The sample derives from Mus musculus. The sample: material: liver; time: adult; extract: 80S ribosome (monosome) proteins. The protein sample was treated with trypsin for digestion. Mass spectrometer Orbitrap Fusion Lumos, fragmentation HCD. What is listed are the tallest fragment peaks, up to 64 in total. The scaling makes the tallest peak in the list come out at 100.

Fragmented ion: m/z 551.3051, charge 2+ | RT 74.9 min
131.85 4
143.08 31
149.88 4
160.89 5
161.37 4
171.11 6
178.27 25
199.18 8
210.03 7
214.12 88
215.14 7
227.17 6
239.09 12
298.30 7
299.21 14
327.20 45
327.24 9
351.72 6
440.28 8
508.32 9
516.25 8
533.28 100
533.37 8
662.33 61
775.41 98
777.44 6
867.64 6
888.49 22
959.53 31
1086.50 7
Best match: (+43.01)-VAIIEPGGFR
Probability: 90%
Modified residues: carbamylation on the N-terminus
Calculated mass: 1100.5978 Da
Bonds covered: 5 of 9
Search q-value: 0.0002
From protein: Retinol dehydrogenase 7 (Rdh7, O88451)
Taxon: Mus musculus
Neutral mass: 1100.596 Da
Assignments:
| m/z | ion |
|---|---|
| 533.28 | y5+ |
| 662.33 | y6+ +E |
| 775.41 | y7+ +I |
| 888.49 | y8+ +I |
| 959.53 | y9+ +A |
| 143.08 | b1+ +(+43.01)-V |
| 214.12 | b2+ +A |
| 327.20 | b3+ +I |
| 440.28 | b4+ +I |
| 516.25 | y5-NH3+ |
| 299.21 | a3+ |
| 199.18 | II-CO internal |
| 227.17 | II internal |